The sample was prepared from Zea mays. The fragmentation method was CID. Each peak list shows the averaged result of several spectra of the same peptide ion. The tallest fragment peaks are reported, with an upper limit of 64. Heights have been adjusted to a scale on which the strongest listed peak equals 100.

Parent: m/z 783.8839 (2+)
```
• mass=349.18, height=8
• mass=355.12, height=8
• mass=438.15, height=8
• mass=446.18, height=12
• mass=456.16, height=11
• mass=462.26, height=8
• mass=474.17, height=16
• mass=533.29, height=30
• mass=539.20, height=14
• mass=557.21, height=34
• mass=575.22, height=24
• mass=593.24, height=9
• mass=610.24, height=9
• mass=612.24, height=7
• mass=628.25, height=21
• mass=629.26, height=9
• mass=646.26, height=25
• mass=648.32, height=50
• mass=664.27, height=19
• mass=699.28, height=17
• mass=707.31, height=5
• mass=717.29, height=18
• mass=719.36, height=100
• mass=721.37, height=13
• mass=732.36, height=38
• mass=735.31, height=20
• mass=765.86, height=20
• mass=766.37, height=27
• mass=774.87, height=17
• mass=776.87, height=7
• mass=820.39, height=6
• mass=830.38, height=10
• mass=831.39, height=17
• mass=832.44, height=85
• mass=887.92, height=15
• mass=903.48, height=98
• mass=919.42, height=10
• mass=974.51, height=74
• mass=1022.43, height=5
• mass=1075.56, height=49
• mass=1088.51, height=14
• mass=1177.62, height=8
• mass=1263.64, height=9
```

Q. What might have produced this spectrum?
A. ESSSTTAALADALSSR
Probability: 0.99

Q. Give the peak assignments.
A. y3 = 349.18 | y4 = 462.26 | b5-H2O = 474.17 | y5 = 533.29 | b6-H2O = 575.22 | b6 = 593.24 | b7-H2O = 646.26 | y6 = 648.32 | b7 = 664.27 | a8 = 707.31 | b8-H2O = 717.29 | y7 = 719.36 | b8 = 735.31 | precursor-H2O++ = 774.87 | b9-H2O = 830.38 | y8 = 832.44 | y9 = 903.48 | b10 = 919.42 | y10 = 974.51 | y11 = 1075.56 | y13 = 1263.64

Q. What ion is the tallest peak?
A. The signal at m/z 719.36 corresponds to y7, namely the last 7 residues (ADALSSR), charge 1+.

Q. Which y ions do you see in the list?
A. y3, y4, y5, y6, y7, y8, y9, y10, y11 and y13.